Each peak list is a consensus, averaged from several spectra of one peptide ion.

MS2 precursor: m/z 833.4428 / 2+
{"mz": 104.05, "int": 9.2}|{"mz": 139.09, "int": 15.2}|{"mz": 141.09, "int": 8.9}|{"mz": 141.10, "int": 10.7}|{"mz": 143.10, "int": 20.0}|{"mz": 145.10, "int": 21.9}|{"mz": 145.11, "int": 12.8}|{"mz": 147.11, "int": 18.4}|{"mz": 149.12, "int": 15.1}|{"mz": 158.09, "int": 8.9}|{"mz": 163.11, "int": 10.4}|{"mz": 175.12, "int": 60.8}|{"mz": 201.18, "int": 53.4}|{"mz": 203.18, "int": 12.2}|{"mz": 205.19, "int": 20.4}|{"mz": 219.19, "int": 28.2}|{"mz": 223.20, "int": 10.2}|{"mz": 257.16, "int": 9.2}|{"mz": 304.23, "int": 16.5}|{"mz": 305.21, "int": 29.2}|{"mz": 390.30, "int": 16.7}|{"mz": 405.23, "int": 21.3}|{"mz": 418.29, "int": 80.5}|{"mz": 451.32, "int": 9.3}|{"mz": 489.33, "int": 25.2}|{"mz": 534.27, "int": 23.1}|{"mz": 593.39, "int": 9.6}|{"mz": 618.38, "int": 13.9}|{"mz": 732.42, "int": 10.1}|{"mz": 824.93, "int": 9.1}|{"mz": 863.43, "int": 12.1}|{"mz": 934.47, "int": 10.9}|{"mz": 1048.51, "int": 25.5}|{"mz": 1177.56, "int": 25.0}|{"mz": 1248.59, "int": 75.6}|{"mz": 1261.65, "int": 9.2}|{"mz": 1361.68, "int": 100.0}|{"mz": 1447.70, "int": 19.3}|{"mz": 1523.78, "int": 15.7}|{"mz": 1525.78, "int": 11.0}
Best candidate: (itraq8)-LAENASLEEMVR (99%)
Chemical formula: C63[13C]7H120N19[15N]O24S
Share of listed intensity explained: 52%
Protein: ATP-dependent 6-phosphofructokinase isozyme 2 (pfkB, P06999)
Residues: 266-277
Residues the ladder does not order: S6-E8, M10-V11
Annotated peaks:
418.29 → b(1)
1248.59 → y(11)
175.12 → y(1)
305.21 → cleaved tag
1048.51 → y(9)
489.33 → b(2)
1177.56 → y(10)
534.27 → y(4)
405.23 → y(3)
390.30 → a(1)
618.38 → b(3)
863.43 → y(7)
934.47 → y(8)
732.42 → b(4)
257.16 → y(2)-NH3
104.05 → imm. M
1261.65 → b(9)
824.93 → precursor-NH3^2
158.09 → y(1)-NH3

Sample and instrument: Organism(s): Escherichia coli. The fragments were produced by HCD.